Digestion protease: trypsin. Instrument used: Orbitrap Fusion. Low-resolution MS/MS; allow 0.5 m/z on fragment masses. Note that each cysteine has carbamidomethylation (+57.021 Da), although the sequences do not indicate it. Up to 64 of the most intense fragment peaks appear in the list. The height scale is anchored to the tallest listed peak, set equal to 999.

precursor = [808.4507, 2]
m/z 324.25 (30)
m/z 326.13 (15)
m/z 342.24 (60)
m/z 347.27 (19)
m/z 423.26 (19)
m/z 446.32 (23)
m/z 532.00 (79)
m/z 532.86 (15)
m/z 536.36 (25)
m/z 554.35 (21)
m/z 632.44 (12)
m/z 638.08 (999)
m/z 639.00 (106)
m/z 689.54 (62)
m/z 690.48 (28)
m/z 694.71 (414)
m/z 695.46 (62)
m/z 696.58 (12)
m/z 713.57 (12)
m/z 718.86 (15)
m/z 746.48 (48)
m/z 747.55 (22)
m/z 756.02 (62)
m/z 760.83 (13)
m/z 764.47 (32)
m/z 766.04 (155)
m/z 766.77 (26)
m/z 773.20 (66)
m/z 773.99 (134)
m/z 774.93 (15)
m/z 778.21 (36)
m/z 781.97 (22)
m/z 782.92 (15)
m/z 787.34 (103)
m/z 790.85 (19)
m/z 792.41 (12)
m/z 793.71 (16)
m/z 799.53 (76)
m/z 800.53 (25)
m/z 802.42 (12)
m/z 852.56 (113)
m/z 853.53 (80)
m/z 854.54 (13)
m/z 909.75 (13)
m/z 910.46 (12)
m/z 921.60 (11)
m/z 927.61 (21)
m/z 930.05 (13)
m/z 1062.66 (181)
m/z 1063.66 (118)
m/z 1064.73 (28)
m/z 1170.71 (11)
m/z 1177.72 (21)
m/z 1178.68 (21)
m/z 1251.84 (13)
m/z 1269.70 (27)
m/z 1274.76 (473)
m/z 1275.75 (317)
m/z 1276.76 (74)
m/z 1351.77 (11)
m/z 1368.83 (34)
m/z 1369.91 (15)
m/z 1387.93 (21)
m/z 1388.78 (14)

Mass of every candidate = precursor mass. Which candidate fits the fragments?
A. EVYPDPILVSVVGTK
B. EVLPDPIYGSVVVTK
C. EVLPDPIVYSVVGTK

B, i.e. EVLPDPIYGSVVVTK.

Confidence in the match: high
Labelled peaks: 324.25 b3-H2O, 342.24 b3, 347.27 y3, 446.32 y4, 532.00 y10++, 536.36 b5-H2O, 554.35 b5, 632.44 y6, 638.08 y12++, 689.54 y7, 690.48 y7 isotope, 694.71 y13++, 746.48 b7-H2O, 747.55 b7-H2O isotope, 764.47 b7, 799.53 precursor-H2O++, 852.56 y8, 853.53 y8 isotope, 927.61 b8, 1062.66 y10, 1063.66 y10 isotope, 1177.72 y11, 1269.70 b12, 1274.76 y12, 1275.75 y12 isotope, 1368.83 b13, 1387.93 y13, 1388.78 y13 isotope